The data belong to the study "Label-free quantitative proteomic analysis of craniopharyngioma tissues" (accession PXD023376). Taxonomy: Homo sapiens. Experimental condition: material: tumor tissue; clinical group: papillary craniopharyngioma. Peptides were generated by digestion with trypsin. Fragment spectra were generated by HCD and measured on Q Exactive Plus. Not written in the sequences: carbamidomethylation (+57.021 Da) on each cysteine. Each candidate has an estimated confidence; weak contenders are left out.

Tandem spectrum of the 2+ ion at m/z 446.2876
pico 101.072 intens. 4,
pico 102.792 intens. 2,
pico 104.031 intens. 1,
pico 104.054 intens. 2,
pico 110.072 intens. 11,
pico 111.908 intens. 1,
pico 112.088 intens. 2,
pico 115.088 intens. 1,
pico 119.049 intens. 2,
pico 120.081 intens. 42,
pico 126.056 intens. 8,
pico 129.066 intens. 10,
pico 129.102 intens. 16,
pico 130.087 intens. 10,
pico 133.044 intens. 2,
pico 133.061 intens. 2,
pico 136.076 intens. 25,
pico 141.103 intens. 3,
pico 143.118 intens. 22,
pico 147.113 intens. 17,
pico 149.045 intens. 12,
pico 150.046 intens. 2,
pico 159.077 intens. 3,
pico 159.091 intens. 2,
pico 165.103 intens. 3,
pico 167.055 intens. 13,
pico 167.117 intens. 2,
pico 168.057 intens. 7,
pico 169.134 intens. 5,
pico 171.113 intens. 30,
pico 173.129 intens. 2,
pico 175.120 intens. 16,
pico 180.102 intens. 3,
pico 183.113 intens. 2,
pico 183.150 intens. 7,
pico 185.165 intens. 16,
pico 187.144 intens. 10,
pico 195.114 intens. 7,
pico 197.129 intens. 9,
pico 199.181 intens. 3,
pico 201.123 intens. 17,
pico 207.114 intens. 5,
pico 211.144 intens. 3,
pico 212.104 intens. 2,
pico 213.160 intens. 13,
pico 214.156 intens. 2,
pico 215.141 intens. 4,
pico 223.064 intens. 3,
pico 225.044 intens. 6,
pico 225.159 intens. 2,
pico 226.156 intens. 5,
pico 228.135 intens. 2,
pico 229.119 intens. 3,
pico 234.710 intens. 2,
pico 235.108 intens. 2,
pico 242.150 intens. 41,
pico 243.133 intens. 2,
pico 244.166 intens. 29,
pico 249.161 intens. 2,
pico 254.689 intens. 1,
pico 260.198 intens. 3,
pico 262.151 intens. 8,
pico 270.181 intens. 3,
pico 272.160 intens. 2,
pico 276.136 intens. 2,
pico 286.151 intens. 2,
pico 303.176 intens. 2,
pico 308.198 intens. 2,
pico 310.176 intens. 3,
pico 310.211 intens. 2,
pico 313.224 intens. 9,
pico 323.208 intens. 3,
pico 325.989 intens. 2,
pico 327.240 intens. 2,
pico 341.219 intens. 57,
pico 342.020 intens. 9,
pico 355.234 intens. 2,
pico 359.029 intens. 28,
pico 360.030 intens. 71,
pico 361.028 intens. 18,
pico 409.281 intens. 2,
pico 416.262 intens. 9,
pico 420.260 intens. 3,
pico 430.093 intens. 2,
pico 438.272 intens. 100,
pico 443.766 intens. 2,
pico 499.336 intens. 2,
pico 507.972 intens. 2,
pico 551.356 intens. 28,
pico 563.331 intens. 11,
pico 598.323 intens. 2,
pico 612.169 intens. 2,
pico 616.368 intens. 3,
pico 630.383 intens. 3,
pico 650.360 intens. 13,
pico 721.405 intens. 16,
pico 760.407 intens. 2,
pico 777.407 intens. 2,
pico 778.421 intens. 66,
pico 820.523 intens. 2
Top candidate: AGLVLPPPK (confidence 99%)
Monoisotopic mass: 890.5589 Da; Precursor mass error: +1.9 ppm; Intensity explained: 35%; Backbone bonds with an ion: 8 of 8; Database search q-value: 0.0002; From protein: V-type proton ATPase 116 kDa subunit a 3 (TCIRG1, Q13488); Location: 75-83; Precursor neutral mass: 890.561 Da; Residues whose order the peaks leave open: none
Fragment assignments:
438.27 y4
341.22 b4
242.15 b3
244.17 y2
551.36 b6
147.11 y1
129.10 y1-H2O
130.09 y1-NH3
129.07 b2
313.22 a4
226.16 y2-H2O
101.07 a2
323.21 b4-H2O
270.18 int. GLV
420.26 y4-H2O
310.21 int. VLP
820.52 y8
214.16 a3
308.20 int. LPP
Probably mixed in: IGASFLQR/2 at m/z 446.26, with b2 171.11, y1 175.12, y2 303.18, y3 416.26, y4 563.33, y5 650.36, y6 721.41, y7 778.42